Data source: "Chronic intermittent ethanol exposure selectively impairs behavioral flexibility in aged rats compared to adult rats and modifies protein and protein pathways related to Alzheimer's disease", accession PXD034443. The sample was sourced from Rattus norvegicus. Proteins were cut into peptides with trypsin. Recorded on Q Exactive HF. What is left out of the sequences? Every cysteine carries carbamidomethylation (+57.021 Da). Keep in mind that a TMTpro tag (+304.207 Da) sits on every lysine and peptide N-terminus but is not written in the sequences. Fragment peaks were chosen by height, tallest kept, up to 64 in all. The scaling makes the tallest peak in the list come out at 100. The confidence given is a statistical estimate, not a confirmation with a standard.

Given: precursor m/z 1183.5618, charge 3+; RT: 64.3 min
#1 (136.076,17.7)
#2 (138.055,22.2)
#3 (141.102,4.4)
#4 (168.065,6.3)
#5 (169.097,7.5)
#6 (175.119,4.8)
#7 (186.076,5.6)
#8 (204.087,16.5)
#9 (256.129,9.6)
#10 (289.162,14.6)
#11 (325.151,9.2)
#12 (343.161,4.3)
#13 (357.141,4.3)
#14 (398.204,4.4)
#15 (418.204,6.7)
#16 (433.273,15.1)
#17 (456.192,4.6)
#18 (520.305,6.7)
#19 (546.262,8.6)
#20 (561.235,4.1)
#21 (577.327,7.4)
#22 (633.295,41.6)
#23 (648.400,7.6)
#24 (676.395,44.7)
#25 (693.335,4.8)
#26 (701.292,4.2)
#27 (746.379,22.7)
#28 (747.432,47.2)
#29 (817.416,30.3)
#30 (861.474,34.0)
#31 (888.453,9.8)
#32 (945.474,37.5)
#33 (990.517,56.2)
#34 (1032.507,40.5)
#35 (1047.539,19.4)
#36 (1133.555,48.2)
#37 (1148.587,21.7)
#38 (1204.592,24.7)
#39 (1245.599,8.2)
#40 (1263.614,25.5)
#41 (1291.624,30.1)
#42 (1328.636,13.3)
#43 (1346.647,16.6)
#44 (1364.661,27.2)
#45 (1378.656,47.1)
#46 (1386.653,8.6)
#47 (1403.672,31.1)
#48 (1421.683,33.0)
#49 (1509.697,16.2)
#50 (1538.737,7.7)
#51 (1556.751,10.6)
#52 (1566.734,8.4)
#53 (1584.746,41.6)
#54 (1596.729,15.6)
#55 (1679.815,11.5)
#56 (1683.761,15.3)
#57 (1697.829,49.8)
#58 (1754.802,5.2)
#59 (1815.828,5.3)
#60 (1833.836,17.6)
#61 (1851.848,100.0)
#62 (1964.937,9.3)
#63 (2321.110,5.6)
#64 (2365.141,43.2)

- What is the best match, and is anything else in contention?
  1) QSGVANEGTDTGYLPASSMSSATSGAALSQEGGR | almost certain

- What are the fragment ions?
  136.076,Imm-Y
141.102,int PA-28
169.097,int PA
175.119,y1
256.129,int PAS
289.162,y3
343.161,int PASS
418.204,y4
433.273,b1
520.305,b2
546.262,y5
561.235,int PASSMS
577.327,b3
633.295,y6
648.400,a4
676.395,b4
746.379,y7
747.432,b5
817.416,y8
861.474,b6
888.453,y9
945.474,y10
990.517,b7
1032.507,y11
1047.539,b8
1133.555,y12
1148.587,b9
1204.592,y13
1245.599,b10-18
1263.614,b10
1291.624,y14
1346.647,b11-18
1364.661,b11
1378.656,y15
1403.672,b12-18
1421.683,b12
1509.697,y16
1556.751,a13
1566.734,b13-18
1584.746,b13
1596.729,y17
1679.815,b14-18
1683.761,y18
1697.829,b14
1754.802,y19
1833.836,y20-18
1851.848,y20
1964.937,y21